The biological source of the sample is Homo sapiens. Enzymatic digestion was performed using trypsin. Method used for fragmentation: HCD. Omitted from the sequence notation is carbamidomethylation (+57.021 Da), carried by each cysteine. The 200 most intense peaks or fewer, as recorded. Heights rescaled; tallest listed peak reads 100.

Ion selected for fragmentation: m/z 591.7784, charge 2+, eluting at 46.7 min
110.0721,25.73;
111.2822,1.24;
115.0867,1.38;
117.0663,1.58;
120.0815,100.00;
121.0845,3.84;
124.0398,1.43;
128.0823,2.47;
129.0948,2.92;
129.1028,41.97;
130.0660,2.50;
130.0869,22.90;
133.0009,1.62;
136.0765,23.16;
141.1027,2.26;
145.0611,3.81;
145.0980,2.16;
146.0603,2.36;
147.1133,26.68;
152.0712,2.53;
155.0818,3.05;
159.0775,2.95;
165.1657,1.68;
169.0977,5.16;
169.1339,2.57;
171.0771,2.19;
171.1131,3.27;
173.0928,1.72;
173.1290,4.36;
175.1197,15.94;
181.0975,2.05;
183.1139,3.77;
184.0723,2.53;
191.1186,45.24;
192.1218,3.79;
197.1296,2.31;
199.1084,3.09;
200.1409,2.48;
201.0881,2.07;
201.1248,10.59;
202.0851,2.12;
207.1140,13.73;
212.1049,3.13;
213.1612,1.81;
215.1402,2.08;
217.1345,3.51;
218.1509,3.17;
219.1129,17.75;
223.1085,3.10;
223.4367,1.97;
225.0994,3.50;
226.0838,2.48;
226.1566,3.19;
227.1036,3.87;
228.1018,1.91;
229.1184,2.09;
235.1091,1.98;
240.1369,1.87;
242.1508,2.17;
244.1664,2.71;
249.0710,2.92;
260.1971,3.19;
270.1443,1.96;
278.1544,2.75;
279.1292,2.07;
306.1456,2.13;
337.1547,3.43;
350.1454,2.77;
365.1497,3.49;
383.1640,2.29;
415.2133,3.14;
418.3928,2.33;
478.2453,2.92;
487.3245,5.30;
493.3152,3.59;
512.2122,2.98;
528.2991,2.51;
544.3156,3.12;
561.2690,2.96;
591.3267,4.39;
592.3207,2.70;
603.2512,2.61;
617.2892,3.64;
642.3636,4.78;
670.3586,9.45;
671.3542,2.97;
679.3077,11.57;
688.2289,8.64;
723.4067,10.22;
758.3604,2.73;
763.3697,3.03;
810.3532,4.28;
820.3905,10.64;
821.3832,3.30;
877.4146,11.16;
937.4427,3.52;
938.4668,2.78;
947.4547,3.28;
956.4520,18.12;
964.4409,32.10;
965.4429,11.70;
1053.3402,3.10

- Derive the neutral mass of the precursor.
  With 1.00728 as the proton mass, (m/z − 1.00728) × 2 = 1181.542 Da.

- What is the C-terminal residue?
  Lysine (K)

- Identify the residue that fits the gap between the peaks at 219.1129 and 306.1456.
  The peaks are 87.0327 apart, matching serine (S) with residue mass 87.0320.

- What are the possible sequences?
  {"FASGGCDN[Deamidated]LIK": 0.99}

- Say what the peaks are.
  117.0663: int. SG-CO; 120.0815: imm(F); 121.0845: imm(F) M+1; 129.1028: y1-H2O; 130.0869: y1-NH3; 145.0611: int. SG; 147.1133: y1; 159.0775: int. AS; 191.1186: a2; 192.1218: a2 M+1; 201.1248: int. N[Deamidated]L-CO; 219.1129: b2; 229.1184: int. N[Deamidated]L; 260.1971: y2; 278.1544: a3; 306.1456: b3; 763.3697: y6; 820.3905: y7; 877.4146: y8; 964.4409: y9; 965.4429: y9 M+1

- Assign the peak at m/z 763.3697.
  You are looking at y6 at m/z 763.3697, which corresponds to the last 6 residues (CDNLIK), charge 1+.